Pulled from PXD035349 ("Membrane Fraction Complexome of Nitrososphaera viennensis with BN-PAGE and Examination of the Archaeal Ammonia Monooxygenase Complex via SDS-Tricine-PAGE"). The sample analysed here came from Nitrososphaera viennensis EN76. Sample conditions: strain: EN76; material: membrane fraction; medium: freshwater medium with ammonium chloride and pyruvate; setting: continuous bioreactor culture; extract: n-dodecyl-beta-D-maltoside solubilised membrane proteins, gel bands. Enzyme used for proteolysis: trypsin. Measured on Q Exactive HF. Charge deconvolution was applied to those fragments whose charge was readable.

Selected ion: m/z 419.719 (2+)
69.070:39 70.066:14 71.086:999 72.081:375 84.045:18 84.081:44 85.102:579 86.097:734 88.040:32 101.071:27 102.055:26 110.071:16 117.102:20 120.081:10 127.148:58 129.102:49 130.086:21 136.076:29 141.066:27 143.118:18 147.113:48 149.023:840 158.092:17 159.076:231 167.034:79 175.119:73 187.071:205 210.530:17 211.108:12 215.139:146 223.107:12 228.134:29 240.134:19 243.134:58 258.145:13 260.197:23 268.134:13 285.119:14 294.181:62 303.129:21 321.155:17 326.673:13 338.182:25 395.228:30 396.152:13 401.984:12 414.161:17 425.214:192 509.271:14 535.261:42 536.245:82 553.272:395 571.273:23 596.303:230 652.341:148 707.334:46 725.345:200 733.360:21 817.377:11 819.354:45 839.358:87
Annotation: 84.05 is imm(E-H2O), 84.08 is imm(K-NH3), 86.10 is imm(L/I), 102.06 is imm(E), 120.08 is imm(F), 129.10 is y1-H2O, 130.09 is y1-NH3, 147.11 is y1, 215.14 is a2, 243.13 is b2, 285.12 is internal SNT-H2O, 294.18 is y2, 303.13 is internal SNT, 395.23 is y3, 509.27 is y4, 596.30 is y5, 707.33 is y6-H2O, 725.35 is y6
Rank 1: IESNTFK, probability 99%
Calculated mass: 837.4232 Da
Intensity explained: 26%
Bonds covered: 6 of 6
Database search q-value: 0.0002
Protein match: histidine kinase (NVIE_001040, A0A060HFY7)
Protein positions: 429-435
Taxon: Nitrososphaera viennensis
Observed mass: 837.423 Da